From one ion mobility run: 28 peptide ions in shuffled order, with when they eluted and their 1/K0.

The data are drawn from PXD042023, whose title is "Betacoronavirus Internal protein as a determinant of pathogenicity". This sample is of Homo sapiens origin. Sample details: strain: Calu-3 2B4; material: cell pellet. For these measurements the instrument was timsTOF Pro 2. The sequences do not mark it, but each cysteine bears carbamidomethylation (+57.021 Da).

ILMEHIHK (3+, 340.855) RT 13.9 min; 1/K0 = 0.671
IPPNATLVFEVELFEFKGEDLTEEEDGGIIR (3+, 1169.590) RT 54.9 min; 1/K0 = 1.250
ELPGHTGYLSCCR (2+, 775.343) RT 21.1 min; 1/K0 = 1.030
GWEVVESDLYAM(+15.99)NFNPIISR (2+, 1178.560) RT 50.3 min; 1/K0 = 1.268
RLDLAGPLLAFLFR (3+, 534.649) RT 56.5 min; 1/K0 = 0.870
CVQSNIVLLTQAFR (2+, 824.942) RT 46.6 min; 1/K0 = 1.080
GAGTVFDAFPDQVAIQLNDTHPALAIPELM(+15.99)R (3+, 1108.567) RT 52.3 min; 1/K0 = 1.112
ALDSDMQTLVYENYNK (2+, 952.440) RT 39.8 min; 1/K0 = 1.132
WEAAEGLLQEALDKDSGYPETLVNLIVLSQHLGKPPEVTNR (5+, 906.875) RT 55.0 min; 1/K0 = 1.060
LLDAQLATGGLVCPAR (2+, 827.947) RT 40.8 min; 1/K0 = 1.102
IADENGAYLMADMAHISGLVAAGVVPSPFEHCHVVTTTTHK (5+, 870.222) RT 50.2 min; 1/K0 = 1.050
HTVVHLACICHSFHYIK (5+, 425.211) RT 26.6 min; 1/K0 = 0.780
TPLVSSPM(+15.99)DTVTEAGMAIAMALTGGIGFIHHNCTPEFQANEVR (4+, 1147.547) RT 57.0 min; 1/K0 = 1.236
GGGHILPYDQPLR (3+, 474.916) RT 28.5 min; 1/K0 = 0.795
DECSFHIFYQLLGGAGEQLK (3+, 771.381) RT 52.1 min; 1/K0 = 1.012
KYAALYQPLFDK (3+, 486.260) RT 35.4 min; 1/K0 = 0.739
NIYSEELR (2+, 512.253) RT 23.3 min; 1/K0 = 0.840
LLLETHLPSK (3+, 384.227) RT 28.7 min; 1/K0 = 0.727
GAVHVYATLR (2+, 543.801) RT 19.3 min; 1/K0 = 0.891
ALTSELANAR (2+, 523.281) RT 22.4 min; 1/K0 = 0.844
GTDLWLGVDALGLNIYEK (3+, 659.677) RT 53.6 min; 1/K0 = 0.961
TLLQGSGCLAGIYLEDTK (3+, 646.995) RT 44.4 min; 1/K0 = 0.927
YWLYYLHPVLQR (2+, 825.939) RT 44.0 min; 1/K0 = 1.132
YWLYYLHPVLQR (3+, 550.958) RT 44.0 min; 1/K0 = 0.861
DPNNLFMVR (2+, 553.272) RT 37.7 min; 1/K0 = 0.856
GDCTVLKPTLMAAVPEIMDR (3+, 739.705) RT 46.1 min; 1/K0 = 1.020
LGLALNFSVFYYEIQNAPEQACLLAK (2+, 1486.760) RT 57.7 min; 1/K0 = 1.471
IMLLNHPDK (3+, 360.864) RT 21.1 min; 1/K0 = 0.727